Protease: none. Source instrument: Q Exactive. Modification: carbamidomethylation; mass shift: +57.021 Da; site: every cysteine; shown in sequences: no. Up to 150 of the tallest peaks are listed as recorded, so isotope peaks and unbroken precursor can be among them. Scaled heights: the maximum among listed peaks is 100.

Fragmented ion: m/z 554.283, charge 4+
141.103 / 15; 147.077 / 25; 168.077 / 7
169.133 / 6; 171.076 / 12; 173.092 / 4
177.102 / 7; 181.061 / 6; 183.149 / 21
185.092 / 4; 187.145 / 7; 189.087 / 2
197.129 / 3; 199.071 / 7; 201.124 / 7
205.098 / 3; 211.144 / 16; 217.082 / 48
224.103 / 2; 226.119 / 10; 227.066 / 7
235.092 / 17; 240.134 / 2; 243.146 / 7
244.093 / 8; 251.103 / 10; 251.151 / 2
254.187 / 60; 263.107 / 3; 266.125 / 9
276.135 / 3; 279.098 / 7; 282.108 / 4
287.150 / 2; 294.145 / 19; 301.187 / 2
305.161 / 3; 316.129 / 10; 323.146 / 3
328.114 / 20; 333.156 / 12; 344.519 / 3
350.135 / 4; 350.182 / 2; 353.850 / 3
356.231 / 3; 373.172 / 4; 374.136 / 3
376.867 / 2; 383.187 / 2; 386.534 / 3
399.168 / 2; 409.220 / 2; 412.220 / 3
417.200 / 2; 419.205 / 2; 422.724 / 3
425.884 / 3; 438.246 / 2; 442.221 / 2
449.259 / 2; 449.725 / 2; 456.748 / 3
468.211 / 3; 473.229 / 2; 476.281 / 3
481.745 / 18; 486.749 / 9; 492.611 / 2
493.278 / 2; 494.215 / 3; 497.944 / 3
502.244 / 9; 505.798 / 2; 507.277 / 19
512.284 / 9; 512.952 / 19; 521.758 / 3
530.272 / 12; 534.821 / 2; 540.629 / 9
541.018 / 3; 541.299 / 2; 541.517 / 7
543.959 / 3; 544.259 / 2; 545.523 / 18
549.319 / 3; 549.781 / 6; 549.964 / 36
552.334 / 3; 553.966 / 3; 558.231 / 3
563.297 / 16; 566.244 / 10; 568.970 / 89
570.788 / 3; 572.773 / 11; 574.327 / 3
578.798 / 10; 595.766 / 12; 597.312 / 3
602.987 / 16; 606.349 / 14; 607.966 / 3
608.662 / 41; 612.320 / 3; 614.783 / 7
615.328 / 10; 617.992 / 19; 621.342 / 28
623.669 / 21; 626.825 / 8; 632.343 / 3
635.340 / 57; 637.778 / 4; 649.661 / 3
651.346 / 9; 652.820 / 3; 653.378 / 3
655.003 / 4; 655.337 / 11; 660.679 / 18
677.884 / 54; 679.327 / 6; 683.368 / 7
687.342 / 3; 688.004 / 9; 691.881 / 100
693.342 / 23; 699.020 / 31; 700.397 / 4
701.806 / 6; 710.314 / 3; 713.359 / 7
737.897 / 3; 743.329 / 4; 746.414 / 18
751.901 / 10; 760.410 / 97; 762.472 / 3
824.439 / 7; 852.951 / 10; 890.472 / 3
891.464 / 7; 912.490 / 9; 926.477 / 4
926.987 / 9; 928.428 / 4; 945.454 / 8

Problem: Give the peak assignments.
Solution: y(2) +DT 235.09, y(8)++ 473.23, y(11)++ +PPI 626.83, b(3) +KED 373.17, b(7)++ 481.75, b(8)++ +P 530.27, b(8)+++ 353.85, b(9)++ +P 578.80, b(10)++ +I 635.34, b(11)++ +I 691.88, b(12)++ +H 760.41, b(12)+++ 507.28, b(13)++ +Q 824.44, b(13)+++ 549.96, b(14)++ +G 852.95, b(14)+++ 568.97, b(15)++ +F 926.48, b(15)+++ 617.99, b(16)+++ +Q 660.68, b(17)+++ +D 699.02, y(2)-H2O 217.08, b(2)-H2O 240.13, b(8)-NH3++ 521.76, b(11)-NH3++ 683.37, b(12)-NH3++ 751.90, p-H2O++++ 549.78, int GF-CO 177.10, int PI-CO 183.15, int GF 205.10, int PI 211.14, int QD 244.09, int IH 251.15, int HQ 266.13, int FQ 276.14, int HQG 323.15, int QGF 333.16

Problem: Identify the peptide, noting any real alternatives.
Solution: KEDRRYNPPIIHQGFQDT - almost certain

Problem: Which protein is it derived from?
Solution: C-C motif chemokine 6 (Ccl6, P27784, Mus musculus), residues 29 to 46.

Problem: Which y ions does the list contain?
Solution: y2, y8 and y11.

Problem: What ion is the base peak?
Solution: The peak at m/z 691.881 belongs to b(11)++, i.e. the first 11 residues (KEDRRYNPPII), charge 2+.